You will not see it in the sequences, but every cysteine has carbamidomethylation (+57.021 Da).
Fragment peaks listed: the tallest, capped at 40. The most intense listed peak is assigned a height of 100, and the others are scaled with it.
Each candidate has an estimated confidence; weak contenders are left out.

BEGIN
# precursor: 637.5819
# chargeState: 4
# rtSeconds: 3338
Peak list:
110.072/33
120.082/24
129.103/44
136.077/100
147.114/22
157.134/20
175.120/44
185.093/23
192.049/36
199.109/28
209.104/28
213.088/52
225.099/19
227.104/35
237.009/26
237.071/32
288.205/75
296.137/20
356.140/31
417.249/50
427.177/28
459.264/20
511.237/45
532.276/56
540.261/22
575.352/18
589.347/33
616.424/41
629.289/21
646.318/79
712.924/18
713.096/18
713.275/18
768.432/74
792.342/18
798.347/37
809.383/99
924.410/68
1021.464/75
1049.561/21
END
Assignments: imm(H) (110.072), imm(F) (120.082), imm(Y) (136.077), y1 (175.120), internal PD-CO (185.093), internal HA (209.104), internal PD (213.088), internal SH (225.099), y2 (288.205), internal SHA (296.137), b3 (356.140), y3 (417.249), b4 (427.177), y8++ (511.237), y4 (532.276), b5 (540.261), y5-NH3 (629.289), y5 (646.318), b7 (798.347), y6 (809.383), y7 (924.410), y8 (1021.464)
Rank 1: MSHALEEIKKFLVPDYNDEIR - 0.99
Modified residues: none
Molecular formula: C114H179N29O35S
Monoisotopic mass: 2546.2839 Da
Precursor mass error: +5.7 ppm
Matched intensity: 66%
From protein: KH domain-containing, RNA-binding, signal transduction-associated protein 2 (KHDRBS2, Q5VWX1)
Species: Homo sapiens
Neutral mass: 2546.298 Da
Order taken from the database: M1-H3, I8-V13

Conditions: Derived from Homo sapiens. For digestion, trypsin was used. Fragmentation technique: HCD.